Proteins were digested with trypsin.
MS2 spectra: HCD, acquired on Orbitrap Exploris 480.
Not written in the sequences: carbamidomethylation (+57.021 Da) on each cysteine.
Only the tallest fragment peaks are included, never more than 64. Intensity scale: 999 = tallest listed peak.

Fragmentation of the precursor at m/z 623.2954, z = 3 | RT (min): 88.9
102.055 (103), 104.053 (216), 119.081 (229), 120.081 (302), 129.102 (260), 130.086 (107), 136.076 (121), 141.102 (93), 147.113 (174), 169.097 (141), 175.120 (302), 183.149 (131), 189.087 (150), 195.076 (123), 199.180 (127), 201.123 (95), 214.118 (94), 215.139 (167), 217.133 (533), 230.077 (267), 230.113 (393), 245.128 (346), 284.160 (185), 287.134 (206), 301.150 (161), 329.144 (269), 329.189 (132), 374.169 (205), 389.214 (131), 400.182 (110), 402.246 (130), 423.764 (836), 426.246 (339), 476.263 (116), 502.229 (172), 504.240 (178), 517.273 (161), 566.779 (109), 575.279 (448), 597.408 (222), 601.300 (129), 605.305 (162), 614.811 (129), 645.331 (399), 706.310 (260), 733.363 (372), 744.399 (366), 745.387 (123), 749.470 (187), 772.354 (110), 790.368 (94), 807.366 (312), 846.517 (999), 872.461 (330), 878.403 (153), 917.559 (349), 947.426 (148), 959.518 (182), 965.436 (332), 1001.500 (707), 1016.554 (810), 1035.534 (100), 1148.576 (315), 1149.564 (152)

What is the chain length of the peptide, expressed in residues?
It contains 19 residues.

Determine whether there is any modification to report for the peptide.
No.

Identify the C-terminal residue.
R, that is, arginine.

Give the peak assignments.
175.120: y1+ +R | 389.214: y3+ +VD | 504.240: y4+ +D | 575.279: y5+ +A | 807.366: y7+ +TM | 878.403: y8+ +A | 965.436: y9+ +S | 189.087: b2+ +ST | 947.426: y9-H2O+ | 284.160: b3-H2O+ | 772.354: b9-H2O+ | 102.055: imm. E | 104.053: imm. M

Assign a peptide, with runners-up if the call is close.
STLSGAGSEISATMADVDR
Confidence: probable, 90%
Alternative assignments: SALSGTGSEISATMADVDR, outside chance, 5%

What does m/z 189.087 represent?
mz=189.087; ion=b2+; description=the first 2 residues (ST), charge 1+

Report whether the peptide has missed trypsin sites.
Zero.

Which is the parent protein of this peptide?
Transmembrane protein (RL2654, Q1MFY1, Rhizobium johnstonii), residues 1653 to 1671 (other genes whose proteins hold it: 12).

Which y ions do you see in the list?
y1, y3, y4, y5, y7, y8 and y9.